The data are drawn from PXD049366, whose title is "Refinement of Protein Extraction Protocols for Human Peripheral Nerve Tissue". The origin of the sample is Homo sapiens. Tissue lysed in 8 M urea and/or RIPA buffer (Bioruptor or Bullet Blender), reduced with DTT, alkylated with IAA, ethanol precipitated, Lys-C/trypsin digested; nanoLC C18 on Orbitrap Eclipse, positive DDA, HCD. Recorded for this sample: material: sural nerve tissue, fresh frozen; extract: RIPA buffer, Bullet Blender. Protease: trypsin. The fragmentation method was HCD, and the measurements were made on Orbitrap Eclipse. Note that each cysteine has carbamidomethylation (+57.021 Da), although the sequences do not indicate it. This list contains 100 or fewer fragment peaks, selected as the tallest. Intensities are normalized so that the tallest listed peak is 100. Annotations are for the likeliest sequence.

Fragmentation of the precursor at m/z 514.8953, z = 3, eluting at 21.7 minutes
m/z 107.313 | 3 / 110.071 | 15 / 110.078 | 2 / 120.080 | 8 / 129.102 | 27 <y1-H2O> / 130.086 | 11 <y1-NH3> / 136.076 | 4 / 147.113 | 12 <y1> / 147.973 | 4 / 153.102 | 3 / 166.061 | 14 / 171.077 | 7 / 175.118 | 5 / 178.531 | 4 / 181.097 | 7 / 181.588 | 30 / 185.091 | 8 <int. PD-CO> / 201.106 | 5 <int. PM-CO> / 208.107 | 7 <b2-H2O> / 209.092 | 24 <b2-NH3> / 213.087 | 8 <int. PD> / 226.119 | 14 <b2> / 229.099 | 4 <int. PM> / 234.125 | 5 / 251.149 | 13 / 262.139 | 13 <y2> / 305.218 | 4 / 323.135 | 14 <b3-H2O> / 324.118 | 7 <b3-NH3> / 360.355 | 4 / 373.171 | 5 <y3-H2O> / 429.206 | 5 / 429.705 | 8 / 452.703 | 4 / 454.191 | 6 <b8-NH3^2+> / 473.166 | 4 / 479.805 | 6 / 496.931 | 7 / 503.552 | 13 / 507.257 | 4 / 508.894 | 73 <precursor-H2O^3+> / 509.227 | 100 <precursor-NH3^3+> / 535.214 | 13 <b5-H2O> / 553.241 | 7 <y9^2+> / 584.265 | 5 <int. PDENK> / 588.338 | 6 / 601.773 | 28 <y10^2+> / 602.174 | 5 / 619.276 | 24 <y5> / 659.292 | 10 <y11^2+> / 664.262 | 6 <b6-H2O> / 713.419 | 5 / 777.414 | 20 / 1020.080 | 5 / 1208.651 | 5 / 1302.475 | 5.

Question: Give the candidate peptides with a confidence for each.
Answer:
* QPDPDENKPMEDK - almost certain, 99%

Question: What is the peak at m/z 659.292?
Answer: m/z 659.292 is labelled y11^2+, which refers to the last 11 residues (DPDENKPMEDK), charge 2+.

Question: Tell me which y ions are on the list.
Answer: y1, y2, y5, y9, y10 and y11.

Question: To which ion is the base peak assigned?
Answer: That peak, m/z 509.227, is precursor-NH3^3+: the whole peptide after loss of ammonia.

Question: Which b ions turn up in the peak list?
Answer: b2.